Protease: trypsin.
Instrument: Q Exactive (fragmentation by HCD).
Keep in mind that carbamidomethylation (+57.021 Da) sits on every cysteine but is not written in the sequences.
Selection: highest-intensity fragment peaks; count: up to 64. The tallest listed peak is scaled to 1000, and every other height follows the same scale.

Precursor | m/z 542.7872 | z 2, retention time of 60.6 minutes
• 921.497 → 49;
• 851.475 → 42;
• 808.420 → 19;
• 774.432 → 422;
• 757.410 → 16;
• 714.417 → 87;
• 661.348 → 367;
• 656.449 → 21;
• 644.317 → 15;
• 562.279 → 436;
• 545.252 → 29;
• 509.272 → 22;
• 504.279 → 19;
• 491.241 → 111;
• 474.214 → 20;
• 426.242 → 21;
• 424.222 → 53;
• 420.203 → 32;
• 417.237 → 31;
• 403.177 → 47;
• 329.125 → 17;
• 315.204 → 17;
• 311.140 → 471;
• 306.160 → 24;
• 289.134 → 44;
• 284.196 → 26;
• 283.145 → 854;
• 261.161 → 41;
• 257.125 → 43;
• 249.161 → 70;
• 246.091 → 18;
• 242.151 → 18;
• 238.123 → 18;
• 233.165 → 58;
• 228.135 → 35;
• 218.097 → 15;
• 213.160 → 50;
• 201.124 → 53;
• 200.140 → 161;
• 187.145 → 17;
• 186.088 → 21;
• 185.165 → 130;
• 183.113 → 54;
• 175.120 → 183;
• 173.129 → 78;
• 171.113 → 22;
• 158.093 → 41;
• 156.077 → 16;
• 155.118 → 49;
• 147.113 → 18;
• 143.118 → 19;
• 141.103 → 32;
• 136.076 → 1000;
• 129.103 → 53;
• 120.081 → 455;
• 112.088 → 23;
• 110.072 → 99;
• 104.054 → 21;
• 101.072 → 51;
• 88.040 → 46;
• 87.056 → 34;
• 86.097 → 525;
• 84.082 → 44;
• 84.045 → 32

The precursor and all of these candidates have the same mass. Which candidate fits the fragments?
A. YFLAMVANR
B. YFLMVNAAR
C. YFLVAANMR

Option C.

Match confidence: secure, 99%
What each peak is: 86.097 [imm L/I], 87.056 [imm N], 104.054 [imm M], 112.088 [imm R-NH3], 120.081 [imm F], 136.076 [imm Y], 143.118 [internal VA-CO], 158.093 [y1-NH3], 171.113 [internal VA], 175.120 [y1], 185.165 [internal LV-CO], 186.088 [internal AN], 213.160 [internal LV], 218.097 [internal NM-CO], 233.165 [internal FL-CO], 242.151 [internal VAA], 246.091 [internal NM], 257.125 [internal AAN], 261.161 [internal FL], 283.145 [a2], 284.196 [internal LVA], 289.134 [y2-NH3], 306.160 [y2], 311.140 [b2], 403.177 [y3-NH3], 420.203 [y3], 424.222 [b3], 474.214 [y4-NH3], 491.241 [y4], 545.252 [y5-NH3], 562.279 [y5], 644.317 [y6-NH3], 661.348 [y6], 757.410 [y7-NH3], 774.432 [y7], 921.497 [y8]